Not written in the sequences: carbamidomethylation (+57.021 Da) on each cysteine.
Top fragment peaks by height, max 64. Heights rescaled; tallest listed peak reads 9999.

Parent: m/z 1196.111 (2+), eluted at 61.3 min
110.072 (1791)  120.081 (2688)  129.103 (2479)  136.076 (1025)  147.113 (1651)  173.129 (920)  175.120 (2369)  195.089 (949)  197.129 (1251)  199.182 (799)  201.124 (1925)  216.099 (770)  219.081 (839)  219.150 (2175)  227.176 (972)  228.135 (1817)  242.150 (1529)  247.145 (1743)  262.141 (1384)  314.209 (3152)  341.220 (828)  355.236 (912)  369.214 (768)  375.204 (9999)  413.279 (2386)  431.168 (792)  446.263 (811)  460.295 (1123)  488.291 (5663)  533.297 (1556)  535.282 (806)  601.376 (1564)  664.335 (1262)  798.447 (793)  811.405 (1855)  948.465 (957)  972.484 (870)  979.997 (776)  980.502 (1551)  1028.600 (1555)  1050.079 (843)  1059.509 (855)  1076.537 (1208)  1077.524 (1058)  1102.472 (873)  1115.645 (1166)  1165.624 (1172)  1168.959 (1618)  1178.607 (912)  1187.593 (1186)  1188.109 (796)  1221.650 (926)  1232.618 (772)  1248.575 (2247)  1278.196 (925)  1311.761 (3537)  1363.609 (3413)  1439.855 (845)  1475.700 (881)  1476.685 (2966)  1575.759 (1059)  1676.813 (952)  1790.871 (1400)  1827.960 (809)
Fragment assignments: 375.204 = b3; 488.291 = b4; 1363.609 = y12; 314.209 = internal TVL; 1476.685 = y13; 120.081 = imm(F); 129.103 = y1-H2O; 1248.575 = y11; 219.150 = a2; 201.124 = internal TV; 811.405 = y7; 228.135 = internal VQ; 110.072 = imm(H); 247.145 = b2; 147.113 = y1; 601.376 = b5; 533.297 = y5; 242.150 = internal QL; 1790.871 = y16; 262.141 = y2; 664.335 = y6; 1076.537 = y9; 1187.593 = parent-NH3 2+; 460.295 = a4; 1575.759 = y14; 227.176 = internal LI; 948.465 = y8; 1676.813 = y15; 173.129 = internal TV-CO; 355.236 = internal QLI; 1059.509 = y9-NH3; 219.081 = internal MS; 341.220 = internal VQL; 446.263 = y4; 199.182 = internal LI-CO; 798.447 = b7-H2O; 216.099 = internal NT
Rank 1: FVQLINTVLN[+0.9840]GDQHFMSALDK - firm
Backbone bonds with an ion: 17 of 20
Precursor neutral mass: 2390.207 Da

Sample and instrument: The sample was prepared from Homo sapiens. Proteins were digested with trypsin. Spectra were acquired by HCD fragmentation.